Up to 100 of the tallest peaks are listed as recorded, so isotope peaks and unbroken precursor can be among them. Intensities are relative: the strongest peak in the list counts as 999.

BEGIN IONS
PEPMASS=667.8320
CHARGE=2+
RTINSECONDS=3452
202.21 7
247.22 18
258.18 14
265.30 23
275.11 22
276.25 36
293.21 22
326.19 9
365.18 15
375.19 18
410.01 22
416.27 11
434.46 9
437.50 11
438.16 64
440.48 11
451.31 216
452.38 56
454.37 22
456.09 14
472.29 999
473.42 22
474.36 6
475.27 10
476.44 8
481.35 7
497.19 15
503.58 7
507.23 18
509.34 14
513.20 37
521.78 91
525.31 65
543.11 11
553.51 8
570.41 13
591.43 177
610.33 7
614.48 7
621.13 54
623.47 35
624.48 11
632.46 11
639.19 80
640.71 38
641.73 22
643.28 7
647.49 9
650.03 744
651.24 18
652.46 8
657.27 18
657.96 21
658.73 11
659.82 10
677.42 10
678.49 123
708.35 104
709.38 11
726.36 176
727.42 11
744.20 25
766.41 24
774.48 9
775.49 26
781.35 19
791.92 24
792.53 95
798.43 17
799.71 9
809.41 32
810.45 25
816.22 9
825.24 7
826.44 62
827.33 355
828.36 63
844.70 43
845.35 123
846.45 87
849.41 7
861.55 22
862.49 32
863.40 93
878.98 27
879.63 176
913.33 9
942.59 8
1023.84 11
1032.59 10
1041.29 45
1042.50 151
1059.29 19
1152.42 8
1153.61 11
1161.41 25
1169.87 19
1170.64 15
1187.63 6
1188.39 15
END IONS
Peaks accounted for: 591.43 = y_5 | 678.49 = y_6 | 792.53 = y_7 | 879.63 = y_8 | 1042.50 = y_9 | 521.78 = y_9++ | 293.21 = b_2 | 744.20 = b_6 | 775.49 = y_7-NH3 | 861.55 = y_8-H2O | 862.49 = y_8-NH3 | 275.11 = b_2-H2O | 438.16 = b_3-H2O | 525.31 = b_4-H2O | 726.36 = b_6-H2O | 727.42 = b_6-H2O isotope
Best candidate: EYYSNSLPVEK(+6.02)
Confidence: very strong, 99%
Modified residues: a heavy SILAC label on K11; Calculated monoisotopic mass: 1333.6497 Da; Backbone bonds with an ion: 5 of 10; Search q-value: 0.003; Protein match: Ribonucleoside-diphosphate reductase small chain 2 (RNR4, P49723); Species: Saccharomyces cerevisiae; Order taken from the database: E1-Y2, L7-K11

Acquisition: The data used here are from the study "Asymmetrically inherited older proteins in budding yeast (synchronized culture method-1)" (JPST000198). Sample organism: Saccharomyces cerevisiae. Experimental condition: material: mother cells; treatment: alpha-factor synchronization; time: one cell cycle after G1 release; fraction: fraction 4. The proteins underwent trypsin digestion. Data acquired on LTQ Orbitrap. The fragment scans are low resolution (about ±0.5 m/z).